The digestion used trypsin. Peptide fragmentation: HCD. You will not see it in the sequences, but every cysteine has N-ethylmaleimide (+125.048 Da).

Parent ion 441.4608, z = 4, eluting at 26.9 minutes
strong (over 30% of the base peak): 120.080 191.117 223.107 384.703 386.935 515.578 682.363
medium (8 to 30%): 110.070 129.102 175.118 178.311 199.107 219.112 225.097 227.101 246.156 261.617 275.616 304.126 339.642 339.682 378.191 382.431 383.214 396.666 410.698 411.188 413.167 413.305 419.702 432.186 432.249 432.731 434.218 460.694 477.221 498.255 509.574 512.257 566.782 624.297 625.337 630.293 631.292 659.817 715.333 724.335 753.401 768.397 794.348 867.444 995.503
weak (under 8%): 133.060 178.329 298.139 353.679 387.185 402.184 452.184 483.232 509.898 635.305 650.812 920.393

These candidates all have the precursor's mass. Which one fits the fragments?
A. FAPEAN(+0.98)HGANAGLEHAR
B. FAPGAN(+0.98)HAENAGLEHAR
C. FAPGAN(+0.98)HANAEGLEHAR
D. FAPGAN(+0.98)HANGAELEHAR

Answer: A

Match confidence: secure, 98%
Ion assignments:
* 175.118 = y1
* 246.156 = y2
* 383.214 = y3
* 512.257 = y4
* 625.337 = y5
* 682.363 = y6
* 753.401 = y7
* 867.444 = y8
* 434.218 = y8++
* 995.503 = y10
* 498.255 = y10++
* 566.782 = y11++
* 378.191 = y11+++
* 624.297 = y12++
* 659.817 = y13++
* 724.335 = y14++
* 483.232 = y14+++
* 515.578 = y15+++
* 386.935 = y15++++
* 219.112 = b2
* 650.812 = y13-H2O++
* 715.333 = y14-H2O++
* 191.117 = a2
* 199.107 = int PE-CO
* 227.101 = int PE
* 298.139 = int APE
* 413.167 = int PEAN(+0.98)
* 110.070 = Imm-H
* 120.080 = Imm-F
* 387.185 = y15++++ iso1